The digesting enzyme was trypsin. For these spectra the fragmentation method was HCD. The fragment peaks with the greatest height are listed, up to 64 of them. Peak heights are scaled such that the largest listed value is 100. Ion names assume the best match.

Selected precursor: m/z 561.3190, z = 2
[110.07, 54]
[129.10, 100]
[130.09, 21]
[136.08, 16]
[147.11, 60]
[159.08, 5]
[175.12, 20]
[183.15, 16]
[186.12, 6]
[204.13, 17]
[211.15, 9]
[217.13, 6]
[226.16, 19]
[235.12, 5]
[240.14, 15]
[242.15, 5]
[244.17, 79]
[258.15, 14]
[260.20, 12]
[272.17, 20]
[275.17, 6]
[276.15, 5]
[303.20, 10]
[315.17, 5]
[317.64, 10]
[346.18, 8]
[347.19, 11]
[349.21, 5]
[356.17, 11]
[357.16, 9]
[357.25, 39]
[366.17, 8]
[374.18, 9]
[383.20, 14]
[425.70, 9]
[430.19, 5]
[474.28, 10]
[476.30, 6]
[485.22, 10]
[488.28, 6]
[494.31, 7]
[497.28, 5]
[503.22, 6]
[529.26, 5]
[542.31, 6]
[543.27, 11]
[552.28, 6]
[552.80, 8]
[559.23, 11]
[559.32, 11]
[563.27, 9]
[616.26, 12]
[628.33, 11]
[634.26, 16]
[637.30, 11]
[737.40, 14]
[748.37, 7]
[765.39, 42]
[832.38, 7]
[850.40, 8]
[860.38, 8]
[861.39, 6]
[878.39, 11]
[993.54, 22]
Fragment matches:
- 110.07: Imm-H
- 129.10: y1-18
- 130.09: y1-17
- 147.11: y1
- 186.12: b2
- 260.20: y2
- 315.17: b3
- 357.25: y3
- 383.20: b7^2+
- 430.19: b4
- 476.30: y4-18
- 494.31: y4
- 497.28: y9^2+
- 529.26: b5
- 628.33: b6
- 737.40: a7
- 748.37: b7-17
- 765.39: b7
- 993.54: y9
Top hit: KGEDVVHPLK
Probability: 0.99
Mods: none
Molecular formula: C50H84N14O15
Error: -0.5 ppm
Share of listed intensity explained: 46%
Neutral mass: 1120.623 Da
Order not shown by the fragments: none